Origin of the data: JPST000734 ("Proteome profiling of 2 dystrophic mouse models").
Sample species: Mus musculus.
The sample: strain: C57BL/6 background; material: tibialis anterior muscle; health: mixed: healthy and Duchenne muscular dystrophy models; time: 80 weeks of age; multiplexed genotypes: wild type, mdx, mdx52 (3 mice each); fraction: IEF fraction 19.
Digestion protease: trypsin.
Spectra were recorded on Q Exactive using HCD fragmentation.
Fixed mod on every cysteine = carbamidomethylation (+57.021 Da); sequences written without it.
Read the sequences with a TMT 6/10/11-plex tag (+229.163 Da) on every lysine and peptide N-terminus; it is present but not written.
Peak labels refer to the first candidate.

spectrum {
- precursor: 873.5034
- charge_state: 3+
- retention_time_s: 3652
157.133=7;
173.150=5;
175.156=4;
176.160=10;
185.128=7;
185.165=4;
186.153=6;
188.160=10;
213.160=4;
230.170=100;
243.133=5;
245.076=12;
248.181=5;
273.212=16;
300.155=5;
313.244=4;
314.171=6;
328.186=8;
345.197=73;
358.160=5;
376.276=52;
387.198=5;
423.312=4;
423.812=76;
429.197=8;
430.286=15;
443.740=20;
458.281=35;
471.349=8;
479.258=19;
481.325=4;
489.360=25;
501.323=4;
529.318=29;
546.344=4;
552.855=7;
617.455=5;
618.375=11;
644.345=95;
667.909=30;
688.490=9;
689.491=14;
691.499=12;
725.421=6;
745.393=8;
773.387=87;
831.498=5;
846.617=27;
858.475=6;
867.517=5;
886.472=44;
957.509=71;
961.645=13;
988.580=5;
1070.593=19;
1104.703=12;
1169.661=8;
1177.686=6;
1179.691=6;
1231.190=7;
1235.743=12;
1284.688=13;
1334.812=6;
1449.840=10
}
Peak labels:
157.133 int(LA-CO)
185.128 int(LA)
185.165 int(LV-CO)
213.160 int(LV)
230.170 cleaved tag
243.133 int(EL)
245.076 int(DE)
300.155 int(LAD)
314.171 int(ELA)
328.186 int(LVD)
345.197 b1
358.160 int(DEL)
376.276 y1
423.812 y3 2+
429.197 int(LADE)
430.286 a2
458.281 b2
471.349 y2-H2O
481.325 y4 2+
489.360 y2
501.323 a3
529.318 b3
552.855 y5 2+
618.375 y6 2+
644.345 b4
667.909 y7 2+
725.421 y8 2+
745.393 a5
773.387 b5
831.498 y10 2+
846.617 y3
858.475 a6
886.472 b6
957.509 b7
961.645 y4
1070.593 b8
1104.703 y5
1169.661 b9
1235.743 y6
1284.688 b10
1334.812 y7
1449.840 y8
Suggested sequence: DLADELALVDVME[Methyl]DKLK [0.90]
Mods: methylation on E13
Theoretical neutral mass: 2617.4857 Da
Error: +1.0 ppm
Matched intensity: 84%
Bond coverage: 16 of 16
Protein's organism: Mus musculus
Neutral mass: 2617.488 Da